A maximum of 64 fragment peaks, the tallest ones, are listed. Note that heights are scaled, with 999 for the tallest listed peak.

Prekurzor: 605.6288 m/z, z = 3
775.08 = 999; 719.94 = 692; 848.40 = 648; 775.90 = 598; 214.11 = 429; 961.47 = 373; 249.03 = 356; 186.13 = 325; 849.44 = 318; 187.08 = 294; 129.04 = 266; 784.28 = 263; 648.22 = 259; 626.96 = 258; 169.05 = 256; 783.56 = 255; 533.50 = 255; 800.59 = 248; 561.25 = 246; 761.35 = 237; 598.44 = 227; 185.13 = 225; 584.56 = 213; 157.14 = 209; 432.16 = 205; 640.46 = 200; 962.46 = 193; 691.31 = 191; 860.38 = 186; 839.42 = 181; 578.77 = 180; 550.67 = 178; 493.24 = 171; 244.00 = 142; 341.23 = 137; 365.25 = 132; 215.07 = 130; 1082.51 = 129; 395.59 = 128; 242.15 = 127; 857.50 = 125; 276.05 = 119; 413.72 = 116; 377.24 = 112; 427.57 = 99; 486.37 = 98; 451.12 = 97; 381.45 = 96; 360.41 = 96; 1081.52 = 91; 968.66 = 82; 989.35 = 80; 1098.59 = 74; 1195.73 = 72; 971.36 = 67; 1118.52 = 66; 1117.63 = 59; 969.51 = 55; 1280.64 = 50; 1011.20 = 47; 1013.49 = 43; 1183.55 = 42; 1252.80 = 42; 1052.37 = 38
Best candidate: TM[Oxidation]QGEGPHLSLSEAVSR
Est. probability: 99%
Monoisotopic mass: 1813.8629 Da
Precursor mass error: +0.9 ppm
Explained intensity: 52%
Order taken from the database: A14-R17
Ion assignments:
775.08 = 999 (y15-H2O(2+)); 719.94 = 692 (y14(2+)); 848.40 = 648 (y8); 775.90 = 598 (unassigned); 214.11 = 429 (unassigned); 961.47 = 373 (y9); 249.03 = 356 (b2); 186.13 = 325 (unassigned); 849.44 = 318 (y8+i); 187.08 = 294 (unassigned); 129.04 = 266 (unassigned); 784.28 = 263 (y15(2+)); 648.22 = 259 (y6); 626.96 = 258 (y12(2+)); 169.05 = 256 (unassigned); 783.56 = 255 (unassigned); 533.50 = 255 (unassigned); 800.59 = 248 (unassigned); 561.25 = 246 (y5); 761.35 = 237 (y7); 598.44 = 227 (y11(2+)); 185.13 = 225 (unassigned); 584.56 = 213 (b11(2+)); 157.14 = 209 (y1-H2O); 432.16 = 205 (y4); 640.46 = 200 (unassigned); 962.46 = 193 (y9+i); 691.31 = 191 (y13(2+)); 860.38 = 186 (unassigned); 839.42 = 181 (unassigned); 578.77 = 180 (unassigned); 550.67 = 178 (unassigned); 493.24 = 171 (unassigned); 244.00 = 142 (y2-H2O); 341.23 = 137 (unassigned); 365.25 = 132 (unassigned); 215.07 = 130 (unassigned); 1082.51 = 129 (unassigned); 395.59 = 128 (unassigned); 242.15 = 127 (unassigned); 857.50 = 125 (y16(2+)); 276.05 = 119 (unassigned); 413.72 = 116 (unassigned); 377.24 = 112 (b3); 427.57 = 99 (b8(2+)); 486.37 = 98 (unassigned); 451.12 = 97 (unassigned); 381.45 = 96 (y7(2+)); 360.41 = 96 (unassigned); 1081.52 = 91 (y10-NH3); 968.66 = 82 (unassigned); 989.35 = 80 (unassigned); 1098.59 = 74 (y10); 1195.73 = 72 (y11); 971.36 = 67 (unassigned); 1118.52 = 66 (unassigned); 1117.63 = 59 (unassigned); 969.51 = 55 (unassigned); 1280.64 = 50 (unassigned); 1011.20 = 47 (unassigned); 1013.49 = 43 (unassigned); 1183.55 = 42 (unassigned); 1252.80 = 42 (y12); 1052.37 = 38 (unassigned)

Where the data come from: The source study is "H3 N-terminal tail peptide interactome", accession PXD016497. The sample was prepared from Xenopus laevis. Sample details: material: egg extract; extract: biotinylated H3.3 N-terminal tail peptide pull-down, streptavidin beads. Digestion enzyme: trypsin. Fragment spectra were generated by HCD and measured on Orbitrap Fusion. The fragment scans are low resolution (about ±0.5 m/z).